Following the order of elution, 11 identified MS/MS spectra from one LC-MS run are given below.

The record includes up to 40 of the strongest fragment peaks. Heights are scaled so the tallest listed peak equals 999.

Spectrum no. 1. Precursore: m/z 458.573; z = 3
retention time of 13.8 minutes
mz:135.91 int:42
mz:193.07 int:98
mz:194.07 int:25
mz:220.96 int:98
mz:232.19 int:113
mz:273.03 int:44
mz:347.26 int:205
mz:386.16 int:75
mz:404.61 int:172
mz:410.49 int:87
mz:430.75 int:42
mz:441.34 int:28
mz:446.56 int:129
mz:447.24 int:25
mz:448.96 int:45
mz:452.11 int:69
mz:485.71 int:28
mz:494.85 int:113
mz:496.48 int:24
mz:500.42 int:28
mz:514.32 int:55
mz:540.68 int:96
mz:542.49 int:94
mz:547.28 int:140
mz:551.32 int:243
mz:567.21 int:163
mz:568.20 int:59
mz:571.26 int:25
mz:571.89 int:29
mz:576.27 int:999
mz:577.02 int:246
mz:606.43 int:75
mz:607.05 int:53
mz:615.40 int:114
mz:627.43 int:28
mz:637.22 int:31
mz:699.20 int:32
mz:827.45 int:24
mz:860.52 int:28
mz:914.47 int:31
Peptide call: SGQIKPSESLDGR, very strong, 99%
Calculated monoisotopic mass: 1372.6947 Da
Bonds covered: 8 of 12
Species: Acetobacterium wieringae
Observed mass: 1372.697 Da
What each peak is:
  232.19 y2
  347.26 y3
  547.28 y5
  860.52 y8
  430.75 y8++
  494.85 y9++
  551.32 y10++
  615.40 y11++
  273.03 b3
  386.16 b4
  827.45 b8
  914.47 b9
  571.89 b11++
  485.71 y9-H2O++
  542.49 y10-H2O++
  606.43 y11-H2O++

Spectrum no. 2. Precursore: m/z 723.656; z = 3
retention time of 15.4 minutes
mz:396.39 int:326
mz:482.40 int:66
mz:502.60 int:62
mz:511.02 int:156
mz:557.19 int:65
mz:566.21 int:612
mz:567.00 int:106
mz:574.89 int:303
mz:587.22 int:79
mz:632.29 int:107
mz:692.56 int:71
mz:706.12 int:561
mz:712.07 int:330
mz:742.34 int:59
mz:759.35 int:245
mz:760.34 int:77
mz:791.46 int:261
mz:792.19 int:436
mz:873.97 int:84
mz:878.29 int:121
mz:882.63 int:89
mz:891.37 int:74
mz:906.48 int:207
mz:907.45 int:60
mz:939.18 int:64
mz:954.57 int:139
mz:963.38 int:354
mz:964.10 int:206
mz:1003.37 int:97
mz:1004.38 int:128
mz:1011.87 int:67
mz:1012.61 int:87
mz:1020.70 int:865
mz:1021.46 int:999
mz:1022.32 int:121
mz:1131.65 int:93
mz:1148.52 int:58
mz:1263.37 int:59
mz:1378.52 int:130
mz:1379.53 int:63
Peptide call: KDGNGDGDFDQGGDGSQMIKK, very strong, 99%
Calculated monoisotopic mass: 2167.9440 Da
Bonds covered: 10 of 20
Species: Acetobacterium wieringae
Observed mass: 2167.946 Da
What each peak is:
  791.46 y7
  396.39 y7++
  906.48 y8
  482.40 y9++
  511.02 y10++
  1148.52 y11
  574.89 y11++
  706.12 y13++
  792.19 y15++
  878.29 y17++
  963.38 y19++
  587.22 b6
  759.35 b8
  1021.46 b10
  1378.52 b14
  891.37 b18++
  954.57 y19-H2O++
  742.34 b8-NH3
  1004.38 b10-NH3
  882.63 b18-H2O++
  632.29 b13++ or y12++
  1020.70 y10 or y20++
  760.34 b8 isotope
  907.45 y8 isotope
  1022.32 b10 isotope
  1379.53 b14 isotope

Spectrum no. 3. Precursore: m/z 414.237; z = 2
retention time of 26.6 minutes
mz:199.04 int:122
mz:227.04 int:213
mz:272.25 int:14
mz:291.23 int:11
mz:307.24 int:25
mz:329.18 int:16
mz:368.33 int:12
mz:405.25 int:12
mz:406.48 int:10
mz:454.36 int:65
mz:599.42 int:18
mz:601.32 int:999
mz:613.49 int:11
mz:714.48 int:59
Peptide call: ILFYSGK, very strong, 99%
Calculated monoisotopic mass: 826.4589 Da
Bonds covered: 4 of 6
Species: Acetobacterium wieringae
Observed mass: 826.459 Da
What each peak is:
  291.23 y3
  454.36 y4
  601.32 y5
  714.48 y6
  227.04 b2
  199.04 a2

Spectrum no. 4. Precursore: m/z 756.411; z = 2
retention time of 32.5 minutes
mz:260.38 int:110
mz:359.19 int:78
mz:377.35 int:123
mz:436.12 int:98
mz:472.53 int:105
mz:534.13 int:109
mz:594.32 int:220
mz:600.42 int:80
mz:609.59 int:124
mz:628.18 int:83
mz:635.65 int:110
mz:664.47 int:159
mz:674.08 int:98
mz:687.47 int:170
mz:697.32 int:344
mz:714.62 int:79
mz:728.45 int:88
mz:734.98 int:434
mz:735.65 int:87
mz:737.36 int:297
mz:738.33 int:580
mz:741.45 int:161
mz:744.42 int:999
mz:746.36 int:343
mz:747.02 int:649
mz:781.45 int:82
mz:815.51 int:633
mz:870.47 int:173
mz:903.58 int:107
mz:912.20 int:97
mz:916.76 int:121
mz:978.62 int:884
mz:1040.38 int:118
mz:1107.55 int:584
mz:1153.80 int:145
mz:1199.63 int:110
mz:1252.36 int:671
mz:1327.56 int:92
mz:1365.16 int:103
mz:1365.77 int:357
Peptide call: ALGYEYAGSQLVLK, very strong, 99%
Calculated monoisotopic mass: 1510.8031 Da
Bonds covered: 11 of 13
Observed mass: 1510.807 Da
What each peak is:
  260.38 y2
  359.19 y3
  472.53 y4
  600.42 y5
  687.47 y6
  744.42 y7
  815.51 y8
  978.62 y9
  1107.55 y10
  1327.56 y12
  664.47 y12++
  534.13 b5
  697.32 b6
  912.20 b9
  1040.38 b10
  1153.80 b11
  1365.77 b13
  377.35 a4
  747.02 parent-H2O++

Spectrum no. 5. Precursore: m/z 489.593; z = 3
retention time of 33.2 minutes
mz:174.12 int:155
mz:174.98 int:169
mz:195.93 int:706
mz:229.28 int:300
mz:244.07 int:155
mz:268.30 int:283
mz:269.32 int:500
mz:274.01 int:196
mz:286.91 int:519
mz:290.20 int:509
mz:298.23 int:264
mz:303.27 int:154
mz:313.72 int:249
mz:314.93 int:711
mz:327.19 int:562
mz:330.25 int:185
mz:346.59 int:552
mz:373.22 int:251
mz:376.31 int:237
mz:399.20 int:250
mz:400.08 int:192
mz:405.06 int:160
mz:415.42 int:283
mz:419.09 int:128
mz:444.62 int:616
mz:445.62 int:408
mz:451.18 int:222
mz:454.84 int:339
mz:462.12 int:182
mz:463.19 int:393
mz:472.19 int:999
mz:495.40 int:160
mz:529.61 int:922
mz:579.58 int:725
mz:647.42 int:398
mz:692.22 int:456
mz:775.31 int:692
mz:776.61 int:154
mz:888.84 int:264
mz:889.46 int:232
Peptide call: KLADFEAIQEFR, strong, 90%
Calculated monoisotopic mass: 1465.7565 Da
Bonds covered: 1 of 11
Species: Acetobacterium wieringae
Observed mass: 1465.757 Da
What each peak is:
  579.58 y4
  888.84 b8

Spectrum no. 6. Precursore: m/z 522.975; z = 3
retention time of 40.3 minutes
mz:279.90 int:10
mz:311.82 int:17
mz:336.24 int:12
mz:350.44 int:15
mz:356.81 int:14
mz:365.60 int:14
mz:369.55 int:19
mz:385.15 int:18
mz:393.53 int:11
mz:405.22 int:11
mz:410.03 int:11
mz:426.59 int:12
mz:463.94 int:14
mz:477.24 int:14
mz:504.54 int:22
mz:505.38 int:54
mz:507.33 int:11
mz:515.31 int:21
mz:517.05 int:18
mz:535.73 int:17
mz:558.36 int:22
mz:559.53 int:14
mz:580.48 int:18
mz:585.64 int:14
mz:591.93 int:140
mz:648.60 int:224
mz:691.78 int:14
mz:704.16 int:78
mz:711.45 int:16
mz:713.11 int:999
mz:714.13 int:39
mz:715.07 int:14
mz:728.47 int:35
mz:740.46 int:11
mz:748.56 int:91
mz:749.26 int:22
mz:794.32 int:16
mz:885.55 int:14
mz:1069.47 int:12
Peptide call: AAELLELVGLPDKAK, very strong, 99%
Calculated monoisotopic mass: 1565.9029 Da
Bonds covered: 6 of 14
Observed mass: 1565.903 Da
What each peak is:
  558.36 y5
  728.47 y7
  591.93 y11++
  648.60 y12++
  713.11 y13++
  748.56 y14++
  505.38 b10++
  704.16 y13-H2O++

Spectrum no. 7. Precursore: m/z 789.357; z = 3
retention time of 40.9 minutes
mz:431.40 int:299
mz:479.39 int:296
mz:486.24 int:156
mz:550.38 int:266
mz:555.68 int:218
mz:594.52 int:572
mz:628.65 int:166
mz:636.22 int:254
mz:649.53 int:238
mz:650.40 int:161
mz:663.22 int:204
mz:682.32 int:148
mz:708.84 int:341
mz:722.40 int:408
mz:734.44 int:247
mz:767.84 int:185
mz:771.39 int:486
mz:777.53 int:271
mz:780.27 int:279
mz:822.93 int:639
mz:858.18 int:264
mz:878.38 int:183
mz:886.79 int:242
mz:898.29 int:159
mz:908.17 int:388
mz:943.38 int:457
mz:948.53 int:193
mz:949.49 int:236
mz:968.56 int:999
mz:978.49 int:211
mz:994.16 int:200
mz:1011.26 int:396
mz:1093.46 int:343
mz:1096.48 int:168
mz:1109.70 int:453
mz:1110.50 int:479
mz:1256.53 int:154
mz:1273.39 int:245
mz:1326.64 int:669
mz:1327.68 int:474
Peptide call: M(+15.99)NM(+15.99)NLFDIVYDGQAQYQQR, very strong, 99%
Calculated monoisotopic mass: 2365.0467 Da
Bonds covered: 10 of 18
Observed mass: 2365.049 Da
What each peak is:
  431.40 y3
  594.52 y4
  722.40 y5
  978.49 y8
  1093.46 y9
  1256.53 y10
  636.22 b5
  898.29 b7
  1011.26 b8
  555.68 b9++
  1273.39 b10
  822.93 b14++
  886.79 b15++
  968.56 b16++
  1096.48 b18++
  628.65 y10++ or b10-H2O++
  1110.50 b9 or y18++

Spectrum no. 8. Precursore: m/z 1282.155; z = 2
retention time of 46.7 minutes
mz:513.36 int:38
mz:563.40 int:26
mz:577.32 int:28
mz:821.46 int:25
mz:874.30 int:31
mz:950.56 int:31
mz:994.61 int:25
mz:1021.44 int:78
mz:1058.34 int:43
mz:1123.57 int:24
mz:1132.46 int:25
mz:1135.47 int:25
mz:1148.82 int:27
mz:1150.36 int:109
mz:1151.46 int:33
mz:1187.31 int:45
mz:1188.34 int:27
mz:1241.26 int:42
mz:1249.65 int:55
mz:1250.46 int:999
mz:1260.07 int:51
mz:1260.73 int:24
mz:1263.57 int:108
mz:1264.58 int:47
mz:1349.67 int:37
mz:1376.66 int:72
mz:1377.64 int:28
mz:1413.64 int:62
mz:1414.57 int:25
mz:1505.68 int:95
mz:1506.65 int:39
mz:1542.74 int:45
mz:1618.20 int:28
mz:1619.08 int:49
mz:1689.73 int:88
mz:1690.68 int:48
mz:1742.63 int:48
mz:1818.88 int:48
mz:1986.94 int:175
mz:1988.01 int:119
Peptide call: TKAEM(+15.99)PAEAIEIIEAEEEGVIFK, very strong, 99%
Calculated monoisotopic mass: 2562.2775 Da
Bonds covered: 12 of 22
Observed mass: 2562.295 Da
What each peak is:
  563.40 y5
  821.46 y7
  950.56 y8
  1021.44 y9
  1150.36 y10
  1263.57 y11
  1376.66 y12
  1505.68 y13
  1689.73 y15
  1818.88 y16
  1986.94 y18
  577.32 b5
  874.30 b8
  1413.64 b13
  1542.74 b14
  1742.63 b16
  1135.47 b21++
  1132.46 y10-H2O
  1151.46 y10 isotope
  1264.58 y11 isotope
  1377.64 y12 isotope
  1414.57 b13 isotope
  1506.65 y13 isotope
  1690.68 y15 isotope
  1988.01 y18 isotope

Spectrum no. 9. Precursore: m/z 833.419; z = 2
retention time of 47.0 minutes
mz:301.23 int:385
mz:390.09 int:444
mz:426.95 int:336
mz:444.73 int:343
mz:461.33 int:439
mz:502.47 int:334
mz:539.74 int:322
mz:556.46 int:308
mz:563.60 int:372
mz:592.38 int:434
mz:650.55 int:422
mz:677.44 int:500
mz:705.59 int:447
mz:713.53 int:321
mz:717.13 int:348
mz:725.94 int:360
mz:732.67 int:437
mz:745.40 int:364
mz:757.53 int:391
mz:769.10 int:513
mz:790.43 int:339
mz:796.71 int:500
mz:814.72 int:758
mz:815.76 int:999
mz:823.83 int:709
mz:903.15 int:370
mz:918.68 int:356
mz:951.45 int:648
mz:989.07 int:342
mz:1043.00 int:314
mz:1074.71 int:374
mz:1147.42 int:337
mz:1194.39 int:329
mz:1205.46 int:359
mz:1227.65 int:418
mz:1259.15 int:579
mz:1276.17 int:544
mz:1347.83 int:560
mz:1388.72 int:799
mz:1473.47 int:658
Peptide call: LVDVFSAMENVAAGSR, strong, 90%
Calculated monoisotopic mass: 1664.8192 Da
Bonds covered: 4 of 15
Observed mass: 1664.823 Da
What each peak is:
  390.09 y4
  461.33 y5
  732.67 b7
  1205.46 b11
  1347.83 b13
  556.46 b5-H2O

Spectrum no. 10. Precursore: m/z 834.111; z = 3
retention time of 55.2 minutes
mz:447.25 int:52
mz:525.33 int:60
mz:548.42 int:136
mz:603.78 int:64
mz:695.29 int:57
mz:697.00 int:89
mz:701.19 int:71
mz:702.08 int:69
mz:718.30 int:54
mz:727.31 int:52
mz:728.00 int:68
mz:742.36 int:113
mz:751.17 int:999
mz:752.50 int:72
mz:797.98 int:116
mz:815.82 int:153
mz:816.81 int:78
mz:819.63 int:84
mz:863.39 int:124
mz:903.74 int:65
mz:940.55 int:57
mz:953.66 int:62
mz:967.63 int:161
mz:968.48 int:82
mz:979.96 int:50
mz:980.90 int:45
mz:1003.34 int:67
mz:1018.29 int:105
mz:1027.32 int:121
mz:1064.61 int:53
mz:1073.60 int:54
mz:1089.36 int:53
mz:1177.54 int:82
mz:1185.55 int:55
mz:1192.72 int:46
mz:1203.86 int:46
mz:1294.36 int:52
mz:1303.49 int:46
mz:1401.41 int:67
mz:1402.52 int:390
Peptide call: IIQGLGLGVEILDANMDSLTGNEK, strong, 90%
Calculated monoisotopic mass: 2499.2891 Da
Bonds covered: 9 of 23
Observed mass: 2499.311 Da
What each peak is:
  447.25 y4
  548.42 y5
  863.39 y8
  903.74 y17++
  1073.60 y21++
  525.33 b5
  752.50 b8
  697.00 b14++
  819.63 b16++
  1027.32 b20++
  1177.54 b23++
  1064.61 y21-H2O++

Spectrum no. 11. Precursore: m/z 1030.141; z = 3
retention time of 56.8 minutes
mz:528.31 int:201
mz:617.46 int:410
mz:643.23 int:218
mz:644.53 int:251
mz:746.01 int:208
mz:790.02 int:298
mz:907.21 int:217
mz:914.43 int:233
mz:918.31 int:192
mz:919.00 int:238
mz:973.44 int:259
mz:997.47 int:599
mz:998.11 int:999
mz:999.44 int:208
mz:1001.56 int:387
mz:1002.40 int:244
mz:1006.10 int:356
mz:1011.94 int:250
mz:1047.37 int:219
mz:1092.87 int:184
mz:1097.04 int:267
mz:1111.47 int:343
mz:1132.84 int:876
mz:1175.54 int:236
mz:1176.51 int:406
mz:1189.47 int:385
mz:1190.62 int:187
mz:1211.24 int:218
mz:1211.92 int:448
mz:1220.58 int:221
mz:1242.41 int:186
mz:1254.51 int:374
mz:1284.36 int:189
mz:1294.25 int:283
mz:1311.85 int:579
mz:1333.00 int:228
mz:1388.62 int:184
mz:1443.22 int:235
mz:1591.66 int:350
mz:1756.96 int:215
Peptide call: GFDFNSAEEIMDEIASVTPSYTGVSHER, strong, 90%
Calculated monoisotopic mass: 3087.3768 Da
Bonds covered: 10 of 27
Species: Acetobacterium wieringae
Observed mass: 3087.401 Da
What each peak is:
  528.31 y4
  1132.84 y10
  1333.00 y12
  746.01 y14++
  1111.47 y20++
  1175.54 y21++
  1211.24 y22++
  1254.51 y23++
  1311.85 y24++
  997.47 b9
  1756.96 b16

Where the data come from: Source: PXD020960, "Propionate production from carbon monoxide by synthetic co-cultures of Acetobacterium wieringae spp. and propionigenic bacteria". The study's record names Acetobacterium wieringae and Anaerotignum neopropionicum DSM 3847. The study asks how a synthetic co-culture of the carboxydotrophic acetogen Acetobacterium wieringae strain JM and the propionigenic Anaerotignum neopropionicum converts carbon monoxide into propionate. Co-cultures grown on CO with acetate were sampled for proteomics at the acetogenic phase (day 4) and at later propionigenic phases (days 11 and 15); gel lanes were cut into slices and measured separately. The sample: strain: Acetobacterium wieringae strain JM + Anaerotignum neopropionicum DSM 3847; material: cell pellet; treatment: carbon monoxide with 20 mM acetate; medium: basal medium with 1 mM formate, 0.1 g/L yeast extract, 20 mM acetate, CO/N2/CO2 (50:30:20) headspace; time: day 4; extract: SDS lysate, in-gel trypsin digest; fraction: gel slice 1. The digesting enzyme was trypsin. Run on LTQ Orbitrap, fragmented with CID. Low-resolution MS/MS; allow 0.5 m/z on fragment masses.